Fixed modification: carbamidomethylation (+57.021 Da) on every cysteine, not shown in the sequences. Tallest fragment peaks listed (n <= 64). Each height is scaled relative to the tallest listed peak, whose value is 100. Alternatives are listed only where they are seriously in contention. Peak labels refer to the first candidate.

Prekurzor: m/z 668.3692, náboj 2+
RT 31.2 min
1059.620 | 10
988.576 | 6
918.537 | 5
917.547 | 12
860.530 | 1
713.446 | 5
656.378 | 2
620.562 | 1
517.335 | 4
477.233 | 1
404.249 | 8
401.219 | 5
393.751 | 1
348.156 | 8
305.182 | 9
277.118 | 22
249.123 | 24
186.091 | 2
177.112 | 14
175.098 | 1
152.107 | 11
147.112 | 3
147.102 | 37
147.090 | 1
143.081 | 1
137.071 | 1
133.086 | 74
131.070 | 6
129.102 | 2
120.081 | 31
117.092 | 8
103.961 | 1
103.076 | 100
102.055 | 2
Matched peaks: 102.055: imm E; 120.081: imm F; 129.102: y(1)-H2O; 147.112: y(1); 249.123: a(2); 277.118: b(2); 305.182: y(3); 348.156: b(3); 401.219: int GFK[+68.0262]; 404.249: y(4); 517.335: y(5); 713.446: y(6); 860.530: y(7); 917.547: y(8); 988.576: y(9); 1059.620: y(10)
Possible peptides:
#1 FEAAGFK[+68.0262]IVGTK, 99%
Modifications: crotonylation on K7 | Calculated mass: 1334.7234 Da | Mass error: +0.3 ppm | Explained intensity: 36% | Backbone bonds with an ion: 9 of 11 | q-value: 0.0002 | Source protein: Nucleoside diphosphate kinase (ndk, P0A764) | Location: 27-38 | Organism: Escherichia coli | Measured neutral mass: 1334.724 Da

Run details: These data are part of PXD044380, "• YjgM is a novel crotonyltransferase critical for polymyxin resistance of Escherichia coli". The sample material stems from Escherichia coli. Conditions of this sample: material: whole-cell protein; genotype: wild type; extract: crotonyl-lysine peptide enrichment. The sample was digested using trypsin. Instrument: Q Exactive; fragmentation: HCD.